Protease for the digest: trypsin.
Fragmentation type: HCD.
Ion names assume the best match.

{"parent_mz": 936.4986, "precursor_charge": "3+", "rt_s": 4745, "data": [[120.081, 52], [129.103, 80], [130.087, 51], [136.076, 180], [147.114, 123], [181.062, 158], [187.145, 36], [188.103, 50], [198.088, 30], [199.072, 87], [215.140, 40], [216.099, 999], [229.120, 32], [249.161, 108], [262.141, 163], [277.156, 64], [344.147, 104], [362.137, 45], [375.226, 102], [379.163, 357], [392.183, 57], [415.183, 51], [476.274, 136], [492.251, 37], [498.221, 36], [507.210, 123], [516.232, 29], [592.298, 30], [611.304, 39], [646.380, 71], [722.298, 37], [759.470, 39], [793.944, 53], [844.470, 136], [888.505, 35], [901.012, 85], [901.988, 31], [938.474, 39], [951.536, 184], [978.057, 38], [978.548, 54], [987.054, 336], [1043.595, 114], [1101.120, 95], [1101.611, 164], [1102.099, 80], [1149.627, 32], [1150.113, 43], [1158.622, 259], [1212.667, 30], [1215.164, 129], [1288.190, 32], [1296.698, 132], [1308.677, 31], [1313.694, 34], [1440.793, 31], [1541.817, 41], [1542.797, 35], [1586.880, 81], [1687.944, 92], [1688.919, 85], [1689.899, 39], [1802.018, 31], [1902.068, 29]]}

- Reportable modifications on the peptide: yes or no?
  No modification to report.

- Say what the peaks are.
  147.114: y1 +K, 262.141: y2 +D, 375.226: y3 +L, 1586.880: y15, 793.944: y15 2+, 1687.944: y16 +T, 844.470: y16 2+, 901.012: y17 2+ +L, 1902.068: y18 +T, 951.536: y18 2+, 987.054: y19 2+ +A, 1043.595: y20 2+ +I, 1158.622: y22 2+ +DD, 1215.164: y23 2+ +L, 1296.698: y24 2+ +Y, 216.099: b2 +SQ, 379.163: b3 +Y, 492.251: b4 +L, 722.298: b6 +DD, 129.103: y1-H2O, 130.087: y1-NH3, 978.057: y19-H2O 2+, 978.548: y19-NH3 2+, 1149.627: y22-H2O 2+, 1150.113: y22-NH3 2+, 1288.190: y24-NH3 2+, 198.088: b2-H2O, 199.072: b2-NH3, 362.137: b3-NH3, 188.103: a2, 187.145: int(TL-CO), 215.140: int(TL), 229.120: int(LD), 249.161: int(YL-CO), 277.156: int(YL), 344.147: int(LDD), 392.183: int(YLD), 415.183: int(DDIA), 507.210: int(YLDD), 136.076: imm. Y

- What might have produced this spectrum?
  SQYLDDIATLTGGTVIREEIGLSLDK (99%)

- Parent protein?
  RuBisCO large subunit-binding protein subunit beta, chloroplastic (CFC21_085819, A0A9R1IES7), residues 338 to 363 (not unique: other genes encoding it, 5).